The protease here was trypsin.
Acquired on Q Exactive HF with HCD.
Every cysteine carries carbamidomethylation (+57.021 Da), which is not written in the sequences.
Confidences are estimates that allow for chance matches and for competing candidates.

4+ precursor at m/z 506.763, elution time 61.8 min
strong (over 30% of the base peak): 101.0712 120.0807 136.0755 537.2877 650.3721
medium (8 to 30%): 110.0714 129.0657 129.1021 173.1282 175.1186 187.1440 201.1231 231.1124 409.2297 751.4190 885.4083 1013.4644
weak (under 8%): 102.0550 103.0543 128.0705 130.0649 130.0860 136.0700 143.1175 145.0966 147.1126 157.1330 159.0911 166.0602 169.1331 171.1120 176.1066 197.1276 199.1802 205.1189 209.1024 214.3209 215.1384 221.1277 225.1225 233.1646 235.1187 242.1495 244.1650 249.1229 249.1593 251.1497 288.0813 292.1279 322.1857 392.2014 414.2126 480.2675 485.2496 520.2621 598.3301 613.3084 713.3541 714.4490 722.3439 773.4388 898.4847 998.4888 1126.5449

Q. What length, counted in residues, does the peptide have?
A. Length: 19 residues.

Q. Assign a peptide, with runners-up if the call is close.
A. GAYIHALDN(+0.98)GLFTLGAPHR
Certainty: fairly confident

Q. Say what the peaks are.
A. 120.0807 imm. F, 537.2877 y5, 136.0755 imm. Y, 101.0712 a2, 650.3721 y6, 409.2297 y3, 175.1186 y1, 110.0714 imm. H, 187.1440 int. TL-CO, 751.4190 y7, 129.0657 b2, 1013.4644 b10, 231.1124 int. FT-H2O, 392.2014 y3-NH3, 480.2675 y4, 414.2126 int. YIH, 221.1277 int. FT-CO, 898.4847 y8, 249.1229 int. FT, 197.1276 int. TL-H2O, 215.1384 int. TL, 143.1175 int. GL-CO, 613.3084 b6, 485.2496 int. AYIH, 1126.5449 b11, 242.1495 int. LGA, 322.1857 int. IHA, 171.1120 int. GL, 209.1024 int. HA, 288.0813 int. DN(+0.98)G, 251.1497 int. IH, 205.1189 y3 2+, 235.1187 int. PH, 292.1279 b3, 520.2621 y5-NH3

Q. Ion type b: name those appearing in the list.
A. b2, b3, b6, b10 and b11.

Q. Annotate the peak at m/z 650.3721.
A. m/z 650.3721 corresponds to y6, i.e. the last 6 residues (LGAPHR), charge 1+.

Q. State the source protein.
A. Protein FRG1 (Frg1, P97376), residues 67 to 85.